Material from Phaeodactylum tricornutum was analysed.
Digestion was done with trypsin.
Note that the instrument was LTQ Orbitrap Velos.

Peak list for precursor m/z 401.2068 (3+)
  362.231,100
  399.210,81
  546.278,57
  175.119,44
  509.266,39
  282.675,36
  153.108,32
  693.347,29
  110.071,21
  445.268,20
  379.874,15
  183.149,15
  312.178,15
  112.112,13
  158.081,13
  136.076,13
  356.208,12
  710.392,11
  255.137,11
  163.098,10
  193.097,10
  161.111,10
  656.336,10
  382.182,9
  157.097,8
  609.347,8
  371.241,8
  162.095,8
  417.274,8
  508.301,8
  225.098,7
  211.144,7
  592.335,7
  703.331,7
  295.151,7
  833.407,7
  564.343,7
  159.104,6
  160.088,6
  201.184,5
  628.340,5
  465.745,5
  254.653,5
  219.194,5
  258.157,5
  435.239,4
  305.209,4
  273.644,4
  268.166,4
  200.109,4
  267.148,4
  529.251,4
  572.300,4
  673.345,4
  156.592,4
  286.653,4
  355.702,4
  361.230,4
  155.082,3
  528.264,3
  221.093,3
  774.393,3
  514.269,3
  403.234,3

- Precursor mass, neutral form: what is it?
  With 1.00728 as the proton mass, (m/z − 1.00728) × 3 = 1200.599 Da.

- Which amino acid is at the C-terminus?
  Residue: arginine (R).

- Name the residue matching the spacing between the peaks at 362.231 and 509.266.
  The residue matching the gap of 147.035 is methionine (M) with oxidation, residue mass 147.035.

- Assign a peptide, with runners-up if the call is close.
  (+304.21)-GM(+15.99)FFSHR - 99%

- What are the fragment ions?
  175.119: y1
312.178: y2
156.592: y2++
399.210: y3
200.109: y3++
546.278: y4
273.644: y4++
693.347: y5
362.231: b1
509.266: b2
656.336: b3
295.151: y2-NH3
382.182: y3-NH3
528.264: y4-H2O
529.251: y4-NH3
445.268: b2-CH4SO
628.340: a3
379.874: prec-CH4SO+++
225.098: internal-SH
110.071: imm. H

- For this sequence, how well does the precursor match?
  The m/z calculates to 401.2078, so the error is -2.6 ppm.